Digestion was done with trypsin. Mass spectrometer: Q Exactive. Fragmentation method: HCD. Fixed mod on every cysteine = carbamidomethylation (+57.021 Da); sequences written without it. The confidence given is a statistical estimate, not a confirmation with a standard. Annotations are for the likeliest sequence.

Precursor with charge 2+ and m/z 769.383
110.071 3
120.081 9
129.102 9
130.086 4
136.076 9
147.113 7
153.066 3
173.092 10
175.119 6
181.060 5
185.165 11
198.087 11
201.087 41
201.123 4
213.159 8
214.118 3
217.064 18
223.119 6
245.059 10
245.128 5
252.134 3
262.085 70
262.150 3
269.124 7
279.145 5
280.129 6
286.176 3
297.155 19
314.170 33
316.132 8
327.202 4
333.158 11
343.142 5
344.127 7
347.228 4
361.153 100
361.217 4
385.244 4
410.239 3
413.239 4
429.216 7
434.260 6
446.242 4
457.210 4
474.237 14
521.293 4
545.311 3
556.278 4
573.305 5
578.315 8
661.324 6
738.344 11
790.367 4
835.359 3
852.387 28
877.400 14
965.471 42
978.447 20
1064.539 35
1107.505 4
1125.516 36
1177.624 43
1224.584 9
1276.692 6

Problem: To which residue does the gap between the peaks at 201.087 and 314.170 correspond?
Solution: Peak-to-peak difference 113.083; matches leucine or isoleucine (L/I), residue mass 113.084.

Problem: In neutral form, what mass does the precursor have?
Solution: 1536.751 Da, which is the difference m/z − 1.00728 multiplied by 2.

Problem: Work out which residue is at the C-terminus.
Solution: That is arginine (R).

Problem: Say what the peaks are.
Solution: 175.119 = y1+ +R, 262.150 = y2+ +S, 361.217 = y3+ +V, 661.324 = y6+ +NGE, 790.367 = y7+ +E, 877.400 = y8+ +S, 978.447 = y9+ +T, 1125.516 = y10+ +F, 1224.584 = y11+ +V, 201.087 = b2+ +AE, 314.170 = b3+ +L, 413.239 = b4+ +V, 1107.505 = y10-H2O+, 173.092 = a2+, 286.176 = a3+, 385.244 = a4+, 120.081 = imm. F

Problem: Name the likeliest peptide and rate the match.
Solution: AELVFTSENGEVSR (90%)